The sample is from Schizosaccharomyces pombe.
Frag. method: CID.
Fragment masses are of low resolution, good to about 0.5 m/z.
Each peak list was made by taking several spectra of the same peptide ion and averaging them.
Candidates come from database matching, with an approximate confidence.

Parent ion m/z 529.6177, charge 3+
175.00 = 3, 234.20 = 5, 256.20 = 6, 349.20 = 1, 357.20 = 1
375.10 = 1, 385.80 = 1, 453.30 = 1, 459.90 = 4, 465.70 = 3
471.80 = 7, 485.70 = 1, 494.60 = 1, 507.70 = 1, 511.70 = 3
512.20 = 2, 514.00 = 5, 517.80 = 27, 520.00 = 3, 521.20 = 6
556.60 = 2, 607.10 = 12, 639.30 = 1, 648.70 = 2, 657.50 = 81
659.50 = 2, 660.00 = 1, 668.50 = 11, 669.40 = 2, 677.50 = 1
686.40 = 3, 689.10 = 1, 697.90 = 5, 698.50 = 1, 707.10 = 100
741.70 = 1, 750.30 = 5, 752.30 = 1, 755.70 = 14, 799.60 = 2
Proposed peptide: SSVTTQLALSLHDSK
Match confidence: confident
Modified residues: none
Chemical formula: C67H115N19O25
Monoisotopic mass: 1585.8312 Da
Cleavages seen: 6 of 14
Protein: Probable cytosolic Fe-S cluster assembly factor SPAC806.02c (SPAC806.02c, Q9UT57)
Residues: 20-34
Species: Schizosaccharomyces pombe
Residues the ladder does not order: Q6-L9, S10-D13, S14-K15
Ion assignments: y13++ (707.10), y12++ (657.50), y11++ (607.10), b13-H2O++ or y6-H2O (668.50), y13+++ (471.80), b3-H2O (256.20), y13-H2O++ (697.90), y2 (234.20), y6 (686.40), y10++ (556.60)